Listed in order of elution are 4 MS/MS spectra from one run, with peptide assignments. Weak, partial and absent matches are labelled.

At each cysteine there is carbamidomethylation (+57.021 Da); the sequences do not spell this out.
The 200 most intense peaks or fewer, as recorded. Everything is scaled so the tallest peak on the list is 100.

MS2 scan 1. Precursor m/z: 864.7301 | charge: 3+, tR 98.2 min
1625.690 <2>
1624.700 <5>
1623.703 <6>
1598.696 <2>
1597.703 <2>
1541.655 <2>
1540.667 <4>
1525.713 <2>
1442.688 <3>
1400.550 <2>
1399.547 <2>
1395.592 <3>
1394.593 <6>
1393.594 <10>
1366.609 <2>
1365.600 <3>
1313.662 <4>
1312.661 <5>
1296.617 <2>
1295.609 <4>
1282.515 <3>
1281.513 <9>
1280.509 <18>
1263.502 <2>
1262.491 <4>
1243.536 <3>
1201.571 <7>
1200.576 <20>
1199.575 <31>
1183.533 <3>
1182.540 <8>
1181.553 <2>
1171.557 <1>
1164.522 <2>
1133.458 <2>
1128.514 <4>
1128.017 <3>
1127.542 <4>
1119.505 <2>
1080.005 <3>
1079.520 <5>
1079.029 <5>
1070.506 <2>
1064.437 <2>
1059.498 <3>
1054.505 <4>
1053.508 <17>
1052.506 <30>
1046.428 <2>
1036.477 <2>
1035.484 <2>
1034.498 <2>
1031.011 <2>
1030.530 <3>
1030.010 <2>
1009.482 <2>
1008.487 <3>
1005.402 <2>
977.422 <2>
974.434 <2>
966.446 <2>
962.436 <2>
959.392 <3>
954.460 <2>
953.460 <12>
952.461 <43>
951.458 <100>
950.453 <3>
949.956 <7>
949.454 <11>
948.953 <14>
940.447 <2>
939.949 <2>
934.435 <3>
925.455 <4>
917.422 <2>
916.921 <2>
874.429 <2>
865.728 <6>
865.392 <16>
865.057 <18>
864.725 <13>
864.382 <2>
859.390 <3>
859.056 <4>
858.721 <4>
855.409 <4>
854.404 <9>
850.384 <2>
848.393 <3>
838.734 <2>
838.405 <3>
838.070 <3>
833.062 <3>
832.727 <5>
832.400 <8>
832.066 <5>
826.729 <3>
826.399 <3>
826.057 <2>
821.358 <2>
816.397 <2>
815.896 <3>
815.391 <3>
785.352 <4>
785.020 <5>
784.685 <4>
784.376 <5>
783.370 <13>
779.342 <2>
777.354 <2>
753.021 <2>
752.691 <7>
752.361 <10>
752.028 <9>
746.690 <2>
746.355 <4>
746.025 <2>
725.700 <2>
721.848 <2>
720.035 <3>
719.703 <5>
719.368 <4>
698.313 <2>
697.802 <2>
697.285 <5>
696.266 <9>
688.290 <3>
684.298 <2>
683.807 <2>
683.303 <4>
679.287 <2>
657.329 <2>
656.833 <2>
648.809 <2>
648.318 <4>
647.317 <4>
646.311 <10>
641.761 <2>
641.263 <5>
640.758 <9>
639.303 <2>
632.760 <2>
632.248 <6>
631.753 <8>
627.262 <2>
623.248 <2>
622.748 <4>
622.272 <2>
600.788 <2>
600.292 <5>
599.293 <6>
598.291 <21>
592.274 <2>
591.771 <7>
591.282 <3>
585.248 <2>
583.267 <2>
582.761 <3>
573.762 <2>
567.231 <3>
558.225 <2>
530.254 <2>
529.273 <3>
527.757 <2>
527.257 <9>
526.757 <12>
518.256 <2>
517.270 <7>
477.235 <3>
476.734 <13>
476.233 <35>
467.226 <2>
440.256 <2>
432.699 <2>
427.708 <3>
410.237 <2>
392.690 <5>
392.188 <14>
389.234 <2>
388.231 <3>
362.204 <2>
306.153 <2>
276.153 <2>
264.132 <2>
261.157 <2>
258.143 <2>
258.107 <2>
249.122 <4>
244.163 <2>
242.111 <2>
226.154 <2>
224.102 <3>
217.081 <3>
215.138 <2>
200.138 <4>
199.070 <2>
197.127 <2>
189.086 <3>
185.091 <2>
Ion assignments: int SP (185.09), b_2 (189.09), int SE-H2O (199.07), int SE (217.08), int FT (249.12), b_3-H2O (258.11), int IF (261.16), int PAH (306.15), int IFT (362.20), y_3 (388.23), y_6++ (392.19), y_6++ iso1 (392.69), y_7++ (427.71), y_8-H2O++ (467.23), y_8++ (476.23), y_8++ iso1 (476.73), int SEIF (477.24), y_4 (517.27), y_9++ (526.76), y_9++ iso1 (527.26), y_9++ iso2 (527.76), b_5 (529.27), b_11-H2O++ (567.23), int PPSSSE (585.25), y_10-H2O++ (591.28), b_12-H3PO4++ (591.77), b_12-H3PO4++ iso1 (592.27), b_6-H3PO4 (598.29), b_6-H3PO4 iso1 (599.29), b_6-H3PO4 iso2 (600.29), b_12-H2O++ (631.75), b_12++ (640.76), b_12++ iso1 (641.26), b_12++ iso2 (641.76), y_5 (646.31), y_5 iso1 (647.32), y_11++ (656.83), y_11++ iso1 (657.33), b_13-H2O++ (688.29), b_6 (696.27), b_14-H3PO4++ (721.85), y_6 (783.37), y_6 iso1 (784.38), b_15++ (821.36), precursor-H3PO4+++ (832.07), precursor-H3PO4+++ iso1 (832.40), precursor-H3PO4+++ iso2 (832.73), precursor-H3PO4+++ iso3 (833.06), y_7 (854.40), y_7 iso1 (855.41), precursor-H2O+++ (858.72), precursor-H2O+++ iso1 (859.06), precursor-H2O+++ iso2 (859.39), precursor+++ (864.73), precursor+++ iso1 (865.06), precursor+++ iso2 (865.39), precursor+++ iso3 (865.73), y_8-NH3 (934.44), y_17-H2O++ (939.95), y_17-NH3++ (940.45), y_17++ (948.95), y_17++ iso1 (949.45), y_17++ iso2 (949.96), y_17++ iso3 (950.45), y_8 (951.46), y_8 iso1 (952.46), y_8 iso2 (953.46), y_8 iso3 (954.46), b_9-H2O (959.39), y_9-H2O (1034.50), y_9-NH3 (1035.48), b_10-H2O (1046.43), y_9 (1052.51), y_9 iso1 (1053.51), y_9 iso2 (1054.51), b_10 (1064.44), b_11-H2O (1133.46), b_12-H3PO4 (1182.54), y_10 (1199.58), y_10 iso1 (1200.58), y_10 iso2 (1201.57), b_12-H2O (1262.49), b_12-H2O iso1 (1263.50), b_12 (1280.51), b_12 iso1 (1281.51), b_12 iso2 (1282.52), b_13-H3PO4 (1295.61), b_13-H3PO4 iso1 (1296.62), y_11 (1312.66), y_11 iso1 (1313.66), a_13 (1365.60), a_13 iso1 (1366.61), b_13 (1393.59), b_13 iso1 (1394.59), b_13 iso2 (1395.59), b_14-H3PO4 (1442.69), b_14 (1540.67), b_15-H2O (1623.70), b_15-H2O iso1 (1624.70), b_15-H2O iso2 (1625.69)
Suggested sequence: TSSPRS[+79.9663]PPSSSEIFTPAHEENVR
Assignment confidence: probable, 85%
Runners-up: TSS[+79.9663]PRSPPSSSEIFTPAHEENVR (unlikely, 15%)
Error: +1.2 ppm | Share of listed intensity explained: 74%

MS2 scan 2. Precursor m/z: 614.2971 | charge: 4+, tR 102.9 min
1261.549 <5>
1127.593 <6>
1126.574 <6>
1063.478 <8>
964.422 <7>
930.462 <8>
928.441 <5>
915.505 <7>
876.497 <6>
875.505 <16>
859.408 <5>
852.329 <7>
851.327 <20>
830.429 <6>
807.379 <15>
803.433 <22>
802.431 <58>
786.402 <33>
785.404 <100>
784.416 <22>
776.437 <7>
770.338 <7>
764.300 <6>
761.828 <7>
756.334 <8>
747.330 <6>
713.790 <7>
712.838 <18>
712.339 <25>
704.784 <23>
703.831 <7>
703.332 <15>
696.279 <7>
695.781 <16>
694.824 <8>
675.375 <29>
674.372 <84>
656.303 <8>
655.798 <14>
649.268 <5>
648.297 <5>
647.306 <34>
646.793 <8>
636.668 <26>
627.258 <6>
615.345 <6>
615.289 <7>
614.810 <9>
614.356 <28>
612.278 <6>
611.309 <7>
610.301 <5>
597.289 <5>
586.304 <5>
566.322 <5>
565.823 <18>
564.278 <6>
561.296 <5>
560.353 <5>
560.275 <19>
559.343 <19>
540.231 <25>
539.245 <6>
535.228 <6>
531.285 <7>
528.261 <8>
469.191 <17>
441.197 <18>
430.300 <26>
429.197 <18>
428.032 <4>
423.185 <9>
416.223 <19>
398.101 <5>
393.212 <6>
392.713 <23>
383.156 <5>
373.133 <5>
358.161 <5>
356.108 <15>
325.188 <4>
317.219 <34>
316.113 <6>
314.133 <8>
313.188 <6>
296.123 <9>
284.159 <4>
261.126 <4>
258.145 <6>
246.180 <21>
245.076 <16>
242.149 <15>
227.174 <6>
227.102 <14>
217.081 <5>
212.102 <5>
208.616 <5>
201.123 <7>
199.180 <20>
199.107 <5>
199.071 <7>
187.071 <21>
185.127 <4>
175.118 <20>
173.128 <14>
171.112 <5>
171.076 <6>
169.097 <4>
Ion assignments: int AV (171.11), int SL-CO (173.13), int IA (185.13), b_2 (187.07), int ES-H2O (199.07), int PE-CO (199.11), int LI-CO (199.18), int SL (201.12), int ES (217.08), int PE (227.10), int LI (227.17), int IQ (242.15), int DE (245.08), y_2 (246.18), int KE (258.15), int PES-H2O (296.12), int PES (314.13), b_3 (316.11), y_3 (317.22), int DEI (358.16), b_4 (373.13), y_7-H2O++ (392.71), y_7-H2O++ iso1 (393.21), int DEIA (429.20), y_4 (430.30), y_5 (559.34), b_6-H2O (611.31), y_6 (674.37), y_6 iso1 (675.38), b_13-H2O++ (704.78), b_13++ (713.79), b_14-NH3++ (761.83), b_14++ (770.34), y_7-H2O (784.42), y_7-NH3 (785.40), y_7-NH3 iso1 (786.40), y_7 (802.43), y_7 iso1 (803.43), b_8 (859.41), y_8 (915.51), b_9-H3PO4 (928.44)
Suggested sequence: ADEGKKETS[+79.9663]PESSLIQDEIAVK
Assignment confidence: likely, 80%
Runners-up: ADEGKKETSPES[+79.9663]SLIQDEIAVK (unlikely, 10%); ADEGKKETSPESS[+79.9663]LIQDEIAVK (unlikely, 5%)

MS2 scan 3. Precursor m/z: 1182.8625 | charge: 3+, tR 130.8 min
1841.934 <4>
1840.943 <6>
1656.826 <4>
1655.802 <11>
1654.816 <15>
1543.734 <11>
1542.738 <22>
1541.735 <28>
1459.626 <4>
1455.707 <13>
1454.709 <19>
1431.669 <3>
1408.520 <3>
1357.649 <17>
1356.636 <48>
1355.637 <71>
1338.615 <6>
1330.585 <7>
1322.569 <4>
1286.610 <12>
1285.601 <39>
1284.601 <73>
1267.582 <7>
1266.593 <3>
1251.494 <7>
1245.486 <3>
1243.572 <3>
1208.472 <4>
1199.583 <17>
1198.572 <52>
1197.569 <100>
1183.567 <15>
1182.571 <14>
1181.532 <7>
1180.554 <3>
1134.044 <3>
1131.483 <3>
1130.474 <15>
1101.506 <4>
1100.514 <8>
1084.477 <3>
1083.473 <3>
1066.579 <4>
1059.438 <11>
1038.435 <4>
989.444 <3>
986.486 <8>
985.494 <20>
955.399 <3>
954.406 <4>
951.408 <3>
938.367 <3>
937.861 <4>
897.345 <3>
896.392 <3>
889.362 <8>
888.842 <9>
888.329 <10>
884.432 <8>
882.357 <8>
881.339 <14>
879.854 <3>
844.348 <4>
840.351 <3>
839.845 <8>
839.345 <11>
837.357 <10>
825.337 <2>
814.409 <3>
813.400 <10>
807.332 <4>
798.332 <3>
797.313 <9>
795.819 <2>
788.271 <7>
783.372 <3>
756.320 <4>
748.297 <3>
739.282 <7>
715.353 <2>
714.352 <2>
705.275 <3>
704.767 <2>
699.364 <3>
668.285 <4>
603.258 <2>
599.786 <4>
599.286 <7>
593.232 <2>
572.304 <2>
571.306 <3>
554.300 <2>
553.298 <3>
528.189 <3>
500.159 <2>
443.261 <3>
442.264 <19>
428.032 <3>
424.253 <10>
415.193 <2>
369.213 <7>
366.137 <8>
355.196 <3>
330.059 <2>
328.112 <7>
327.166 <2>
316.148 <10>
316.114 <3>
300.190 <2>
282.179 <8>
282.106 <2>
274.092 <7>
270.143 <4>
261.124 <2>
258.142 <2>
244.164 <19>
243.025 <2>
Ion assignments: y_2 (244.16), int SVA (258.14), b_2 (261.12), int LSV-H2O (282.18), int LSV (300.19), int DAE (316.11), int PDD (328.11), int VASP (355.20), int TANQ (415.19), y_4-H2O (424.25), y_4 (442.26), int PDDAE (528.19), y_5-H2O (553.30), y_5-H2O iso1 (554.30), y_5 (571.31), y_11++ (599.29), y_11++ iso1 (599.79), y_6 (699.36), b_12-H3PO4++ (704.77), b_12-H3PO4++ iso1 (705.28), b_6-H3PO4 (714.35), b_13-H3PO4++ (748.30), b_13-H2O++ (788.27), y_7 (813.40), y_7 iso1 (814.41), b_7-H3PO4 (881.34), y_8 (884.43), b_15-H2O++ (888.33), b_15++ (897.35), b_16-H2O++ (937.86), b_16-H2O++ iso1 (938.37), b_17-H3PO4++ (954.41), y_9 (985.49), y_10-NH3 (1083.47), y_10-NH3 iso1 (1084.48), y_10 (1100.51), y_11-NH3 (1180.55), y_11 (1197.57), y_11 iso1 (1198.57), y_11 iso2 (1199.58), b_10-H3PO4 (1208.47), y_12-H2O (1266.59), y_12-NH3 (1267.58), y_12 (1284.60), y_12 iso1 (1285.60), y_12 iso2 (1286.61), y_13-NH3 (1338.62), y_13 (1355.64), y_13 iso1 (1356.64), y_13 iso2 (1357.65), b_12-H3PO4 (1408.52), y_14 (1454.71), y_14 iso1 (1455.71), y_15 (1541.74), y_15 iso1 (1542.74), y_15 iso2 (1543.73), y_16 (1654.82), y_18 (1840.94), y_18 iso1 (1841.93)
Suggested sequence: YPDRS[+79.9663]LS[+79.9663]PDDAESLSVLSVASPDTANQEPTPK
Assignment confidence: confident, 98%
Error: +4.8 ppm | Share of listed intensity explained: 72% | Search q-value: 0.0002

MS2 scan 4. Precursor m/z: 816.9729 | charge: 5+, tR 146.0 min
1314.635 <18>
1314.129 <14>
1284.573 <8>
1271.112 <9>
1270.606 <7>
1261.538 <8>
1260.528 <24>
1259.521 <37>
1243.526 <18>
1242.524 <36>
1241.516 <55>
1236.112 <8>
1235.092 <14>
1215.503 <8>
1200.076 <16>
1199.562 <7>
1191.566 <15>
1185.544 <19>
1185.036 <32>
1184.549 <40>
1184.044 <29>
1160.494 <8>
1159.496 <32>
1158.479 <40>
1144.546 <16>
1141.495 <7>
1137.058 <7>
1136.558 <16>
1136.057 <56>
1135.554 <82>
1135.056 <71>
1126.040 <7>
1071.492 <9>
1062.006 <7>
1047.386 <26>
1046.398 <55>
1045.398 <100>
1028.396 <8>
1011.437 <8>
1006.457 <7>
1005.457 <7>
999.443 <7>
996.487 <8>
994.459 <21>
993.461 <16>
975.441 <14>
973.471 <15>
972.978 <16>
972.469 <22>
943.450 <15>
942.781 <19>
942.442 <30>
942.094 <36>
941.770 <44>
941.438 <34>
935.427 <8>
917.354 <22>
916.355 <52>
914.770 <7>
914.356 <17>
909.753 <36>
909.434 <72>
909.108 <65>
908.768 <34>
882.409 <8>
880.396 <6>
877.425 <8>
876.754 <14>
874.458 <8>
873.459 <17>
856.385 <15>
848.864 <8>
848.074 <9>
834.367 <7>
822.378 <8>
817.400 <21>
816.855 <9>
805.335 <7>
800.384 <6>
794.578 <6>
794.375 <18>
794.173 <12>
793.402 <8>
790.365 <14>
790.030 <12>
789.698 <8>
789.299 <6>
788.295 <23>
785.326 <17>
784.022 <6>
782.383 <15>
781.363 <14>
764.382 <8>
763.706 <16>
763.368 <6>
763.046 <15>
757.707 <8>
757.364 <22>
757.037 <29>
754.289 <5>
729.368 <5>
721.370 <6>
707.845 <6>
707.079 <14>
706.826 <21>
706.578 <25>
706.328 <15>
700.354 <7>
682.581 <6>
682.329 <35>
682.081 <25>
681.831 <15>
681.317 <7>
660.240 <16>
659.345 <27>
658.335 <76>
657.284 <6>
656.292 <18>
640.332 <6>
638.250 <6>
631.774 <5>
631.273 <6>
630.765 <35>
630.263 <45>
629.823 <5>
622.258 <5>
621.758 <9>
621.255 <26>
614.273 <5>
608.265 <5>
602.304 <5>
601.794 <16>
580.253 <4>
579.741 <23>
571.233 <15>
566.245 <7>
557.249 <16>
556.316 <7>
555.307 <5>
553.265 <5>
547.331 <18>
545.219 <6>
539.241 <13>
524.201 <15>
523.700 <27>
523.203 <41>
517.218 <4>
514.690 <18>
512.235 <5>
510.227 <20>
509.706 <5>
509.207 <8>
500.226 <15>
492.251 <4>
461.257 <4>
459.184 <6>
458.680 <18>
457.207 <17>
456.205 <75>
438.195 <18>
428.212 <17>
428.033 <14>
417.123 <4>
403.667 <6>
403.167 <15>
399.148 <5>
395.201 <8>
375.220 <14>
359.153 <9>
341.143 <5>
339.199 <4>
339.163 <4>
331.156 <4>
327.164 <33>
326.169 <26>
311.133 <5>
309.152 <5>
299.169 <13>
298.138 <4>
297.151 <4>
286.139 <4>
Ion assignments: int TPS (286.14), int AEP (298.14), int PLD (326.17), int PSAA (327.16), int SAAE (359.15), y_3 (375.22), int PGED (399.15), int PSAAE (456.21), int PSAAE iso1 (457.21), b_7++ (458.68), b_7++ iso1 (459.18), y_9-H2O++ (492.25), int HDQQ (509.21), b_8-NH3++ (514.69), a_4 (517.22), b_8++ (523.20), b_8++ iso1 (523.70), b_8++ iso2 (524.20), b_4 (545.22), int PLDTK (555.31), b_9-NH3++ (571.23), b_9++ (579.74), b_10-H2O++ (621.26), b_10-H2O++ iso1 (621.76), b_10-H2O++ iso2 (622.26), y_11++ (629.82), b_10++ (630.26), b_10++ iso1 (630.77), b_10++ iso2 (631.27), b_10++ iso3 (631.77), y_6-H2O (640.33), y_6 (658.34), y_6 iso1 (659.35), b_5 (660.24), y_17+++ (681.32), b_6 (788.30), b_6 iso1 (789.30), y_20+++ (789.70), y_20+++ iso1 (790.03), y_20+++ iso2 (790.37), b_15-H2O++ (848.86), y_22+++ (856.39), y_8 (873.46), y_8 iso1 (874.46), b_7 (916.36), b_7 iso1 (917.35), y_25+++ (941.44), y_25+++ iso1 (941.77), y_17-H3PO4++ (972.47), y_17-H3PO4++ iso1 (972.98), b_18-H2O++ (1011.44), b_8 (1045.40), b_8 iso1 (1046.40), y_20-H3PO4++ (1135.06), y_20-H3PO4++ iso1 (1135.55), y_20-H3PO4++ iso2 (1136.06), y_20-H3PO4++ iso3 (1136.56), b_9 (1158.48), y_20++ (1184.04), y_20++ iso1 (1184.55), y_21-H3PO4++ (1199.56), y_22-H3PO4++ (1235.09), b_10-H2O (1241.52), b_10-H2O iso1 (1242.52), b_10-H2O iso2 (1243.53), b_10 (1259.52), b_10 iso1 (1260.53), b_10 iso2 (1261.54), y_23-H3PO4++ (1270.61), y_23-H3PO4++ iso1 (1271.11), y_24-H3PO4++ (1314.13), y_24-H3PO4++ iso1 (1314.64)
Suggested sequence: MEFHDQQELTPSAAEPLDTKEEES[+79.9663]EKQSKPGEDLK
Assignment confidence: possible, 50%
Runners-up: MEFHDQQELTPSAAEPLDT[+79.9663]KEEESEKQSKPGEDLK (unlikely, 20%); MEFHDQQELTPSAAEPLDTKEEESEKQS[+79.9663]KPGEDLK (unlikely, 20%)

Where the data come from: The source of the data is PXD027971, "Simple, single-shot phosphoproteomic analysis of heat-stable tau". The study covers Macaca mulatta and Rattus norvegicus. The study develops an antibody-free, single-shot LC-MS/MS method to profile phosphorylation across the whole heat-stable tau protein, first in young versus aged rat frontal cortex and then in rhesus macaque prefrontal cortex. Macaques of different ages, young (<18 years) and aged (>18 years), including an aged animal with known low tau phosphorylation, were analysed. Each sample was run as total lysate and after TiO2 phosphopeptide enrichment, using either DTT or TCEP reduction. Recorded for this sample: material: dorsolateral prefrontal cortex; time: 15.5 years of age; age group: young; extract: heat-stable fraction, TiO2 phosphopeptide enrichment. The sample was digested using trypsin. The experiment used Q Exactive as its mass spectrometer.